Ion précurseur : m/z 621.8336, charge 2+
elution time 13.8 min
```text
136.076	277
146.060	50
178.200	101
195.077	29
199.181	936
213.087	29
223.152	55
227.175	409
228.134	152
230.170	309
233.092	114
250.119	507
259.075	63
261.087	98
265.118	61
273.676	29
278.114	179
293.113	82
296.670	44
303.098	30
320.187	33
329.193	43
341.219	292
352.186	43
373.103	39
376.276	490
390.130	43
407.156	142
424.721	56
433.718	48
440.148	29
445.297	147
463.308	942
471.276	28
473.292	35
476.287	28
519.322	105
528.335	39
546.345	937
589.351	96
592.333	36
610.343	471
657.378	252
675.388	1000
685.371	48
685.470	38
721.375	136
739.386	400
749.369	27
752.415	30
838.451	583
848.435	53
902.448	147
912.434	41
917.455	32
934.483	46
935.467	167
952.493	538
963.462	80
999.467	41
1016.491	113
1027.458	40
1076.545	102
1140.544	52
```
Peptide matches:
1. LINYEM[Oxidation]SK[TMT6plex] | confident
Precursor error: -0.2 ppm; Matched intensity: 80%; Cleavages seen: 6 of 7; Taxon: Mus musculus; Residues the ladder does not order: none
Fragment annotation:
```text
136.076	277 = imm Y
146.060	50 = n/a
178.200	101 = n/a
195.077	29 = n/a
199.181	936 = a2
213.087	29 = n/a
223.152	55 = n/a
227.175	409 = b2
228.134	152 = internal IN
230.170	309 = tag ion
233.092	114 = n/a
250.119	507 = internal NY-CO
259.075	63 = n/a
261.087	98 = n/a
265.118	61 = internal YE-CO
273.676	29 = n/a
278.114	179 = internal NY
293.113	82 = internal YE
296.670	44 = n/a
303.098	30 = n/a
320.187	33 = n/a
329.193	43 = n/a
341.219	292 = b3
352.186	43 = n/a
373.103	39 = n/a
376.276	490 = y1
390.130	43 = n/a
407.156	142 = internal NYE
424.721	56 = n/a
433.718	48 = n/a
440.148	29 = internal YEM[Oxidation]
445.297	147 = y2-H2O
463.308	942 = y2
471.276	28 = n/a
473.292	35 = n/a
476.287	28 = n/a
519.322	105 = n/a
528.335	39 = n/a
546.345	937 = y3-CH4SO
589.351	96 = n/a
592.333	36 = y3-H2O
610.343	471 = y3
657.378	252 = n/a
675.388	1000 = y4-CH4SO
685.371	48 = n/a
685.470	38 = n/a
721.375	136 = y4-H2O
739.386	400 = y4
749.369	27 = n/a
752.415	30 = n/a
838.451	583 = y5-CH4SO
848.435	53 = n/a
902.448	147 = y5
912.434	41 = n/a
917.455	32 = n/a
934.483	46 = n/a
935.467	167 = n/a
952.493	538 = y6-CH4SO
963.462	80 = n/a
999.467	41 = y6-NH3
1016.491	113 = y6
1027.458	40 = n/a
1076.545	102 = n/a
1140.544	52 = n/a
```

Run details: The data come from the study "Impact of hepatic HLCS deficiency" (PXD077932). Taxon: Mus musculus. Sample conditions: run type: fraction series; material: liver; genotype: Hlcs floxed; time: 24 h fasted; tmt mix: eGFP-injected control and iCre-injected Hlcs liver knockout; fraction: 1. Protease for the digest: trypsin. Acquired on Orbitrap Fusion Lumos with HCD.